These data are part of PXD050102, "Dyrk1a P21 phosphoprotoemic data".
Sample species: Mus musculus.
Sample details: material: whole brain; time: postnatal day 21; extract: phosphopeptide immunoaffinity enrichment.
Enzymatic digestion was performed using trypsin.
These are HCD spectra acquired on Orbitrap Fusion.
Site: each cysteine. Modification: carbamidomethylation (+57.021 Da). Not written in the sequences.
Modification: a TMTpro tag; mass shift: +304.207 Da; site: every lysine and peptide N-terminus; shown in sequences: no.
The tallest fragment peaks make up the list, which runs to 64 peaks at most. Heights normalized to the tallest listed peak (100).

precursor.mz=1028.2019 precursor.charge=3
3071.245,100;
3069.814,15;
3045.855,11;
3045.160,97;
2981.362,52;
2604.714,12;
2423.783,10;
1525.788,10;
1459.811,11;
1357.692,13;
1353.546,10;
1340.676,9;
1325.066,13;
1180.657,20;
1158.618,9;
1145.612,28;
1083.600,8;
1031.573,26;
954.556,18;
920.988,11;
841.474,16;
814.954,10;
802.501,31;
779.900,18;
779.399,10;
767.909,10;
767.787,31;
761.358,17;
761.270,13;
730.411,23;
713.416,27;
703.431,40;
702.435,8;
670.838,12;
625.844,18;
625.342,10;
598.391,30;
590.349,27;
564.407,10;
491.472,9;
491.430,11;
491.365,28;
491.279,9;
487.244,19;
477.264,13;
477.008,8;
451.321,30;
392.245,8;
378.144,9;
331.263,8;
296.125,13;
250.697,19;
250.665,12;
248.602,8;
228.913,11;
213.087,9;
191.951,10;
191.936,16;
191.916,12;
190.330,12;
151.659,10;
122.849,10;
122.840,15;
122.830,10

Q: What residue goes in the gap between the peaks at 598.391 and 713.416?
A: For a gap of 115.025, the match is aspartate (D), with residue mass 115.027.

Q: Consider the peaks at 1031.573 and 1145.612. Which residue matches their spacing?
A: A residue mass of 114.043, that of asparagine (N), matches the observed gap of 114.039.

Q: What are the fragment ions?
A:
378.144 → int PLS(ph)
451.321 → y1
477.264 → b2
590.349 → b3
598.391 → y2
625.342 → y8-H3PO4 2+
703.431 → b4
713.416 → y3
730.411 → y10-H3PO4 2+
779.399 → y10 2+
779.900 → y10 2+ isotope
802.501 → b5
841.474 → y4
954.556 → y5
1031.573 → b7
1083.600 → y6
1145.612 → b8
1180.657 → y7
1340.676 → b10-NH3
1357.692 → b10
1459.811 → y10-H3PO4
1525.788 → b12

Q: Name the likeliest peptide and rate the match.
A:
1) GDLLVNDNPDPAPLS(ph)PELQDFK | 99%